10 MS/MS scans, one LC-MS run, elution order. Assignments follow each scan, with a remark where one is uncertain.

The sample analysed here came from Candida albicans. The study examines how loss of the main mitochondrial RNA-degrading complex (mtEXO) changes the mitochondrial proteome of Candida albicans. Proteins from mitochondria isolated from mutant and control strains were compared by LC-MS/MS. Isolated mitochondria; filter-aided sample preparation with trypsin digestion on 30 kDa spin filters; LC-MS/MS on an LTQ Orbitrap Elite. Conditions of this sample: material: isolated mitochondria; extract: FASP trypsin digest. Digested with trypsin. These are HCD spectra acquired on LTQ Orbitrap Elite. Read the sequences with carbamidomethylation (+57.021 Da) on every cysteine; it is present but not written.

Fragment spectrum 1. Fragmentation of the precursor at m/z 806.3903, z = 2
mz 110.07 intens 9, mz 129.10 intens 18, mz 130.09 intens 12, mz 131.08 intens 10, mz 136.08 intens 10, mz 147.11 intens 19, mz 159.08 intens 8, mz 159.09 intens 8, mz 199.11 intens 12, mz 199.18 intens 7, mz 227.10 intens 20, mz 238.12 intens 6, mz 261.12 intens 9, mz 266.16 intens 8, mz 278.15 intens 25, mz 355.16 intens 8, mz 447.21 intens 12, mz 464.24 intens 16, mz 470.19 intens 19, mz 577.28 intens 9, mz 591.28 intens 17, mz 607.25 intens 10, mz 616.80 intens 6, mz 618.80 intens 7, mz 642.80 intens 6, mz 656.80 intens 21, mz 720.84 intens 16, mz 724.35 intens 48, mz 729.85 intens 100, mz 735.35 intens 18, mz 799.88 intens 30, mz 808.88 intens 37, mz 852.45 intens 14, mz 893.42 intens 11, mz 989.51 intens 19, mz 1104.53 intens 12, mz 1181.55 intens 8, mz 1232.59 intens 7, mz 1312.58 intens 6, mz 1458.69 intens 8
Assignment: LLYTNYHDESQTK
Conf.: weak, 60%
Annotation:
y1 147.11
y1-H2O 129.10
y1-NH3 130.09
immonium Y 136.08
immonium H 110.07
a2 199.18

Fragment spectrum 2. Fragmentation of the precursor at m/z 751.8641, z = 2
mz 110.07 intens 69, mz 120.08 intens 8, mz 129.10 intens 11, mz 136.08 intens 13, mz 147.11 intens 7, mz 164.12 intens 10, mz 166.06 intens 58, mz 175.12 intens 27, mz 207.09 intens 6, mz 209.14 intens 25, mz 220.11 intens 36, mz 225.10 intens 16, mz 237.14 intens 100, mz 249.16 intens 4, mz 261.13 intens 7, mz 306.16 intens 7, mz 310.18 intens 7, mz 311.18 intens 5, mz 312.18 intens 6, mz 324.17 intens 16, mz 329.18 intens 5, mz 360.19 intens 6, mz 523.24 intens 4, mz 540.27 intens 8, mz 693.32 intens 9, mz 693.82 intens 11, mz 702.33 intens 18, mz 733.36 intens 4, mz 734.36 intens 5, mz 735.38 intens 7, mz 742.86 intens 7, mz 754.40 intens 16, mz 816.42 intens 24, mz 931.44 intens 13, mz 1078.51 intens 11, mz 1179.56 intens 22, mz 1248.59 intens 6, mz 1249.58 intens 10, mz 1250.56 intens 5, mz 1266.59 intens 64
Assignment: VHSTFDLYNNHR
Conf.: very strong, 99%
Mods: none | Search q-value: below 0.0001 | Taxon: Candida albicans | Stretches of unproven order: L7-Y8
Annotation:
b2 237.14
immonium H 110.07
y10 1266.59
y1 175.12
a2 209.14
y6 816.42
y9 1179.56
y11++ 702.33
int(HS) 225.10
b3 324.17
y7 931.44
immonium Y 136.08
y8 1078.51
y11-NH3++ 693.82
y10-NH3 1249.58
y11-H2O++ 693.32
immonium F 120.08
y4 540.27
b3-H2O 306.16
precursor-H2O++ 742.86
y2 312.18
int(HS-H2O) 207.09
y10-H2O 1248.59
y4-NH3 523.24

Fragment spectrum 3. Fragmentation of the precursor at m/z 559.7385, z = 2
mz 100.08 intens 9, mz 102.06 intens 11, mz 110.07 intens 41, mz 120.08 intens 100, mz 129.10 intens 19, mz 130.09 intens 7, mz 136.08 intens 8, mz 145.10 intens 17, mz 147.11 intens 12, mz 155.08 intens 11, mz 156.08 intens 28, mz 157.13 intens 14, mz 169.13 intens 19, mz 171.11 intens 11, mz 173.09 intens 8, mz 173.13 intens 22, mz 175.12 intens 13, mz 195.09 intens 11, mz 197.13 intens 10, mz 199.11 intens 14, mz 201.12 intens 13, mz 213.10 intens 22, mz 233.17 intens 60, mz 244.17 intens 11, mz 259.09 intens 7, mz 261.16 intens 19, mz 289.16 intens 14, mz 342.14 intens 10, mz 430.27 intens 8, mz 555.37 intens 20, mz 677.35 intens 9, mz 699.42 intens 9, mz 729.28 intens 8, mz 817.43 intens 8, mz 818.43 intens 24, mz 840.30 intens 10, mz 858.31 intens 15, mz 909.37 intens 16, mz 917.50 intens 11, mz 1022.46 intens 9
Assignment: FLEEEEEGH
Conf.: very strong, 99%
Mods: none | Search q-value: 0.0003 | Taxon: Candida albicans | Stretches of unproven order: F1-L2
Annotation:
immonium F 120.08
a2 233.17
immonium H 110.07
y1 156.08
y2 213.10
b2 261.16
y7 858.31
immonium E 102.06
y2-H2O 195.09
y3 342.14
y7-H2O 840.30
y6 729.28
int(EE) 259.09

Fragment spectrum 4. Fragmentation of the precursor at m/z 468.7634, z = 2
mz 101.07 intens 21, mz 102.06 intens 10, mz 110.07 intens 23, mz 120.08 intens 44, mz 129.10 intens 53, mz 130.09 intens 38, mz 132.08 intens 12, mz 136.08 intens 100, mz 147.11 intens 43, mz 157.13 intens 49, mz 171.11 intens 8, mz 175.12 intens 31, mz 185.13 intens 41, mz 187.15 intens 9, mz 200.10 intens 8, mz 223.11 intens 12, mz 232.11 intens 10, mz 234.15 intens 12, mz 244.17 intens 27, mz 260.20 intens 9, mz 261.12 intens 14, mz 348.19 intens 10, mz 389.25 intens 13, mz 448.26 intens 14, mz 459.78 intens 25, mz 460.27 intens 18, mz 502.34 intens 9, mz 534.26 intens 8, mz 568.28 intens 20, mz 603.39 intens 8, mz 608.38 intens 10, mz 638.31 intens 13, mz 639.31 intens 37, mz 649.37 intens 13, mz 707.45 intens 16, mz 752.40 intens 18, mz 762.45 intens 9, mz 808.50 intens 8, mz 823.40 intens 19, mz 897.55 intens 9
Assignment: LALAGYNSK
Conf.: very strong, 99%
Mods: none | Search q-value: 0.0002 | Taxon: Candida albicans | Stretches of unproven order: L1-A2, G5-Y6
Annotation:
immonium Y 136.08
y1-H2O 129.10
a2 157.13
y1 147.11
b2 185.13
y1-NH3 130.09
y6 639.31
y5 568.28
y7 752.40
y2 234.15
y3 348.19

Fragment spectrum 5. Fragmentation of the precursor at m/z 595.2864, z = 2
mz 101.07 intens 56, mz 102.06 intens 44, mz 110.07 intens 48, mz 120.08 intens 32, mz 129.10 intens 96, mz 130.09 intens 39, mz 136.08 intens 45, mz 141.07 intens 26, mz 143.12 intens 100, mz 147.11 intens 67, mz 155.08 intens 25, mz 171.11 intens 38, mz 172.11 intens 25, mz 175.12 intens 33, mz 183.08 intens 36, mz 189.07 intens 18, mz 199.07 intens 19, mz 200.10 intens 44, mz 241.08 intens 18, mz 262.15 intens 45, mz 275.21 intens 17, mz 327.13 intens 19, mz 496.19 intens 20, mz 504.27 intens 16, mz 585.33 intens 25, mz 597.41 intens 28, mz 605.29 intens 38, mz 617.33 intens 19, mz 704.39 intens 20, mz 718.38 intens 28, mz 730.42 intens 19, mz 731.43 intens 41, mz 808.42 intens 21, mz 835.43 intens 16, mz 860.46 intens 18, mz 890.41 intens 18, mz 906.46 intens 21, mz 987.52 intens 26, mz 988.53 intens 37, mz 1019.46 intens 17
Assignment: AVDCTGYYIK
Conf.: weak, 60%
Annotation:
a2 143.12
y1-H2O 129.10
y1 147.11
immonium Y 136.08
y1-NH3 130.09
b2 171.11
y8 1019.46

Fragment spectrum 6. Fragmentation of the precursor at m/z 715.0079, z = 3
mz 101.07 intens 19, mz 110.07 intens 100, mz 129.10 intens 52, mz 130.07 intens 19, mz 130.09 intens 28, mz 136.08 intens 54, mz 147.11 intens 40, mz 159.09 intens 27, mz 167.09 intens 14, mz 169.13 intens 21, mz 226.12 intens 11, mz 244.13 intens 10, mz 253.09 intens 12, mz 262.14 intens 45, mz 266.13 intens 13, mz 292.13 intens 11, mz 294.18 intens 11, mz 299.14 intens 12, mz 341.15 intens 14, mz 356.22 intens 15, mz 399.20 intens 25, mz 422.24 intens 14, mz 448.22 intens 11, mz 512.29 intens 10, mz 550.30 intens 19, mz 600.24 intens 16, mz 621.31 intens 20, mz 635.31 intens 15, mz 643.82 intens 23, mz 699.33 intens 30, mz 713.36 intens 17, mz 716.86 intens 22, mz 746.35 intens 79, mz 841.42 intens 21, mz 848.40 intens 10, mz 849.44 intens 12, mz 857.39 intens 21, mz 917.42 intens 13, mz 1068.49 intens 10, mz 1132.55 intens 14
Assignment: PPVQQYQYAGHQPSNWDK
Conf.: very strong, 99%
Mods: none | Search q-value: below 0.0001 | Taxon: Candida albicans | Stretches of unproven order: P1-V3, Y8-A9, P13-N15
Annotation:
immonium H 110.07
y6 746.35
immonium Y 136.08
y1-H2O 129.10
y2 262.14
y1 147.11
b12++ 699.33
y1-NH3 130.09
immonium W 159.09
y7-NH3 857.39
b7 841.42
immonium Q 101.07
b5 550.30
b6 713.36
int(PSNWD) 600.24
b11++ 635.31
b10 1132.55
b4 422.24
int(HQ) 266.13
int(PSN) 299.14
int(QP) 226.12
y3 448.22
b3 294.18
int(QY) 292.13
y9 1068.49
y2-H2O 244.13
b15++ 848.40

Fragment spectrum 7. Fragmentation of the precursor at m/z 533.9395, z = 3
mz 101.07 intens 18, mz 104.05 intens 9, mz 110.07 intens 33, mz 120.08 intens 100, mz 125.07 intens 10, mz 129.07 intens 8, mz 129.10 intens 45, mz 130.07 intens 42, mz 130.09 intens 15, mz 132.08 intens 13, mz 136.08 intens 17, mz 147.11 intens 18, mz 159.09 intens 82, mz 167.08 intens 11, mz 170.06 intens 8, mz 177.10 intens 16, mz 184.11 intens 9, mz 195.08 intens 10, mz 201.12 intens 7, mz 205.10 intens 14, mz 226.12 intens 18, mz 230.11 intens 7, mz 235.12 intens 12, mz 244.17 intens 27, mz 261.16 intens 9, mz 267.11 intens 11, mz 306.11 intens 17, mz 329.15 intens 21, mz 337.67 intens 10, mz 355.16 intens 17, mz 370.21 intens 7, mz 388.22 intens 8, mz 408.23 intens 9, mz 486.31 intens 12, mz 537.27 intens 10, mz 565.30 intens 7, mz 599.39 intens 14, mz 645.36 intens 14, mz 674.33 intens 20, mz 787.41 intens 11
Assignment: NPQMTQLLHEFNK
Conf.: very strong, 99%
Mods: none | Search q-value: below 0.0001 | Taxon: Candida albicans | Stretches of unproven order: N1-M4, T5-L7
Annotation:
immonium F 120.08
y1-H2O 129.10
immonium H 110.07
y5-NH3++ 329.15
y5 674.33
y1 147.11
immonium Q 101.07
y1-NH3 130.09
y6 787.41
y4 537.27
b2-NH3 195.08
y5++ 337.67
a2 184.11
immonium M 104.05
y3 408.23
y2 261.16
y9++ 565.30

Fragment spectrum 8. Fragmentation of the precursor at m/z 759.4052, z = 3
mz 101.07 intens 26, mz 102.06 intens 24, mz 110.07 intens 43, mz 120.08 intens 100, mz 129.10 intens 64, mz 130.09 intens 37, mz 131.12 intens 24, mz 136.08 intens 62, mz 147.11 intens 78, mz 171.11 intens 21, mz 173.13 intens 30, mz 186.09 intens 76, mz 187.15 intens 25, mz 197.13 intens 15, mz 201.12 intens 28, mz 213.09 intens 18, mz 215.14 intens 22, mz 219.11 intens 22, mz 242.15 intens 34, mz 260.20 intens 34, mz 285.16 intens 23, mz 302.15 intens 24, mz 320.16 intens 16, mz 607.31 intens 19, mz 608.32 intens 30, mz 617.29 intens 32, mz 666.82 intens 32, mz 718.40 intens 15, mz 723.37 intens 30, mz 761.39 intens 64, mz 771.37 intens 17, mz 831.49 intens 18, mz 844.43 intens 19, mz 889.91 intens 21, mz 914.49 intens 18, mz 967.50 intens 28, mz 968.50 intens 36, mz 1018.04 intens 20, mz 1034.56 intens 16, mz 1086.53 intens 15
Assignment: IQAHGDRENPDVLIEISEIK
Conf.: strong, 90%
Mods: none | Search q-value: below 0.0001 | Taxon: Candida albicans | Stretches of unproven order: I1-Q2, A3-D11, I16-E18
Annotation:
y1 147.11
y1-H2O 129.10
immonium H 110.07
y1-NH3 130.09
b2 242.15
y2 260.20
b11++ 617.29
b12++ 666.82
b13++ 723.37
immonium Q 101.07
immonium E 102.06
y18++ 1018.04
b15++ 844.43
y7 831.49
y6 718.40

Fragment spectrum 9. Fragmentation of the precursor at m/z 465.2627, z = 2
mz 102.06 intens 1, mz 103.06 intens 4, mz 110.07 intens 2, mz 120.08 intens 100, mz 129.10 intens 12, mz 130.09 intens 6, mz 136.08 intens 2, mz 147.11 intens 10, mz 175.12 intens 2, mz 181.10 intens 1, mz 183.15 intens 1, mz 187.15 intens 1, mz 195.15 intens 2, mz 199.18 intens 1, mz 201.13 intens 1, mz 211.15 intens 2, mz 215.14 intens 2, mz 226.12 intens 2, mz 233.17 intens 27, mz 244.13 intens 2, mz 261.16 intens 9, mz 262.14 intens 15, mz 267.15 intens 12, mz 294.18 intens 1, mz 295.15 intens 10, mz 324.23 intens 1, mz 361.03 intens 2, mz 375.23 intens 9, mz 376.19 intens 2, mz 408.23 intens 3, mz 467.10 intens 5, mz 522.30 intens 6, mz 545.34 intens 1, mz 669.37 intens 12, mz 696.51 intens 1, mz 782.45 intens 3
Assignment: FLFFLDK
Conf.: very strong, 99%
Mods: none | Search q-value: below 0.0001 | Taxon: Candida albicans | Stretches of unproven order: none
Annotation:
immonium F 120.08
a2 233.17
y2 262.14
y5 669.37
int(FF-CO) 267.15
y1-H2O 129.10
y1 147.11
int(FF) 295.15
y3 375.23
b2 261.16
y4 522.30
y1-NH3 130.09
b3 408.23
y6 782.45
y2-H2O 244.13
int(FLD) 376.19

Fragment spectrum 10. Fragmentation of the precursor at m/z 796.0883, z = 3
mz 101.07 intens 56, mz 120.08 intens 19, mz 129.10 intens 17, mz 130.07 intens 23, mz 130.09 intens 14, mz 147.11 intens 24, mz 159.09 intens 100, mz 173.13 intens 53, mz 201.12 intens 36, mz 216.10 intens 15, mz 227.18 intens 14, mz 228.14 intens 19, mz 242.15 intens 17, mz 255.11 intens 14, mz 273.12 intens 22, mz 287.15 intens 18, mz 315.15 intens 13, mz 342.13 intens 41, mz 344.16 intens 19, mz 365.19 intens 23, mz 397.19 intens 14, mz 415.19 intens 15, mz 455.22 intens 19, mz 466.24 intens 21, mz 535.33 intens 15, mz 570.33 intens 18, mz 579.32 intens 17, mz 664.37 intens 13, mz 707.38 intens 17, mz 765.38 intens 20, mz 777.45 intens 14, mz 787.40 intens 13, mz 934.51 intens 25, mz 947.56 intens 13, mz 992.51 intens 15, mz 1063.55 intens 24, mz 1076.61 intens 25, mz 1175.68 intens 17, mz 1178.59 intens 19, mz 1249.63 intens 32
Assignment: TVINAAPEDIIWENLQLTSMK
Conf.: very strong, 99%
Mods: none | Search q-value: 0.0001 | Taxon: Candida albicans | Stretches of unproven order: T1-V2, I3-A6, P7-I11, N14-L15, S19-M20
Annotation:
immonium W 159.09
immonium Q 101.07
a2 173.13
int(PED) 342.13
b2 201.12
y10 1249.63
y8 934.51
y1 147.11
y9 1063.55
y3 365.19
y4 466.24
int(IN) 228.14
int(PEDI) 455.22
b6 570.33
y1-H2O 129.10
y5 579.32
y6 707.38
int(LQ) 242.15
int(II) 227.18
y1-NH3 130.09
y13-NH3++ 787.40
Looks chimeric with: GSQAAVEAVIEFLQK [z=2] - b3 273.12, b4 344.16, b5 415.19, y5 664.37, y6 777.45, y8 947.56, y9 1076.61, y10 1175.68